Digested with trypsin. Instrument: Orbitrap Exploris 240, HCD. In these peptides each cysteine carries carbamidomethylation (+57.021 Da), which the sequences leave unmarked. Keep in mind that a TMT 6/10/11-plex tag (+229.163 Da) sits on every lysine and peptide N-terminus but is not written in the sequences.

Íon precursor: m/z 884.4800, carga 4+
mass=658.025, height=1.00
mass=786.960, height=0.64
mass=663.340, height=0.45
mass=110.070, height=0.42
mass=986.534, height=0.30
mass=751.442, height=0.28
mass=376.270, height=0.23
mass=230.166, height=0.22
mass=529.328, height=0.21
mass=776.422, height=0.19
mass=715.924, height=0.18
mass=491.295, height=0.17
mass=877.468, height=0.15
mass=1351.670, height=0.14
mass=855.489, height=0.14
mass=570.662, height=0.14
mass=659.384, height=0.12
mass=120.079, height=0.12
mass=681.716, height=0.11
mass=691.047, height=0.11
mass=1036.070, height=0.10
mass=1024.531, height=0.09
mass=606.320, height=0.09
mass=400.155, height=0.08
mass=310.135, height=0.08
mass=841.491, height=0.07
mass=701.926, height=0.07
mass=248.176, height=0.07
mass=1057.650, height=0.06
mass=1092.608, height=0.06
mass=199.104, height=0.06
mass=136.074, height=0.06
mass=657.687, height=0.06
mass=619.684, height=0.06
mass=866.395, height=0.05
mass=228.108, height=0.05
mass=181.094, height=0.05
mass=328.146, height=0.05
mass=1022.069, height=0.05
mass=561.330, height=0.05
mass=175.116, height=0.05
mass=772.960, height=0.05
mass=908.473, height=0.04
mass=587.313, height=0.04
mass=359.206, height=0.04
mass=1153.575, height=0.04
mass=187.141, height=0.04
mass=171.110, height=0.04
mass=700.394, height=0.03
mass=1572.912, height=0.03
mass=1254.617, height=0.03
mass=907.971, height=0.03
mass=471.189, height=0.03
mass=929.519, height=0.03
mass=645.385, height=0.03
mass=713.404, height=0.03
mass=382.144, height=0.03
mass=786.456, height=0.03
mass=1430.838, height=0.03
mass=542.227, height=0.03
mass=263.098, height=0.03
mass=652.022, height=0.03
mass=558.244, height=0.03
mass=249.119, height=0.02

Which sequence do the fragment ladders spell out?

The precursor at m/z 884.4800 with charge 4+ has a neutral mass of 3533.891 Da.

From a start of water plus a proton (19.018), the y ions read from the C-terminal end:
y1 376.270: +357.252 = K(+229.16)
y2 491.295: +115.025 = D
y3 606.320: +115.025 = D
y4 663.340: +57.020 = G
y5 776.422: +113.082 = L/I
y6 877.468: +101.046 = T
y7 1024.531: +147.063 = F
y8 1153.575: +129.044 = E
y9 1254.617: +101.042 = T
y10 1351.670: +97.053 = P
The whole peptide (MH+) lies 2183.23 above the last y ion, matching unidentified residues

b ladder, read from the N-terminal end, beginning with a proton (1.007):
b1 359.206: +358.199 = E with the terminal +229.16
b3 587.313: +228.107 = a gap consistent with D + L/I, or E + V, or M + P
b4 700.394: +113.081 = L/I
b5 1057.650: +357.256 = K(+229.16)
b(n) 1430.838: +373.188 = unidentified residues
b(n) 1572.912: +142.074 = a gap consistent with A + A

The complement of y 1351.670 lies 611.32 from b 1572.912: unidentified residues

These singly charged ions give only part of the sequence: E[gap 228.107]LK[gap 373.188][gap 142.074][gap 611.32]PTEFTLGDDK. Read L as L or I.

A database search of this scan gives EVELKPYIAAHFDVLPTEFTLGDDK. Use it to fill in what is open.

VE accounts for the 228.107 gap (calc. 228.111).
PYI accounts for the 373.188 gap (calc. 373.200).
AA accounts for the 142.074 gap (calc. 142.074).
HFDVL accounts for the 611.32 gap (calc. 611.307).
The whole peptide comes to 3533.927 Da, against 3533.891 measured.

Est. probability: 99%
Explained peaks: 110.070 = immonium H; 120.079 = immonium F; 136.074 = immonium Y; 171.110 = LG internal; 181.094 = PT-H2O internal; 199.104 = PT internal; 230.166 = tag ion; 249.119 = FT internal; 263.098 = FD internal; 310.135 = PTE-H2O internal; 328.146 = PTE internal; 359.206 = b1; 376.270 = y1; 400.155 = HFD internal; 471.189 = AHFD internal; 491.295 = y2; 529.328 = b5 2+; 570.662 = b11 3+; 587.313 = b3; 606.320 = y3; 619.684 = b12 3+; 658.025 = b13 3+; 659.384 = b7 2+; 663.340 = y4; 691.047 = b14 3+; 700.394 = b4; 715.924 = b8 2+; 751.442 = b9 2+; 776.422 = y5; 786.960 = b10 2+; 855.489 = b11 2+; 877.468 = y6; 986.534 = b13 2+; 1024.531 = y7; 1036.070 = b14 2+; 1057.650 = b5; 1092.608 = b15 2+; 1153.575 = y8; 1254.617 = y9; 1351.670 = y10; 1430.838 = b8; 1572.912 = b10